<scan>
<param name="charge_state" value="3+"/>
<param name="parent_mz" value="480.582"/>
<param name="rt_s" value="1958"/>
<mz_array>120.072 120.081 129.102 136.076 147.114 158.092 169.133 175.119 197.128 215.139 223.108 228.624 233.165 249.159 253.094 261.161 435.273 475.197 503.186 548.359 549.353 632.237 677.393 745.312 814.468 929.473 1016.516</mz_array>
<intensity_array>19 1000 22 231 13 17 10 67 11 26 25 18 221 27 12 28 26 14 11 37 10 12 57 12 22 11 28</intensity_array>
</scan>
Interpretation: FLYSDHEIFLR (99%)
Chemical formula: C69H98N16O18
Calculated mass: 1438.7245 Da
Observed mass: 1438.724 Da
Residues whose order the peaks leave open: F1-L2, F9-L10
Matched peaks: immonium F (120.081), immonium Y (136.076), y1-NH3+ (158.092), y1+ (175.119), a2+ (233.165), internal-DH (253.094), b2+ (261.161), y3+ (435.273), internal-YSDH (503.186), y4+ (548.359), y5+ (677.393), y6+ (814.468), y7+ (929.473), y8+ (1016.516)

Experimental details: Digested with trypsin. Acquisition details: instrument Q Exactive HF, fragmentation HCD.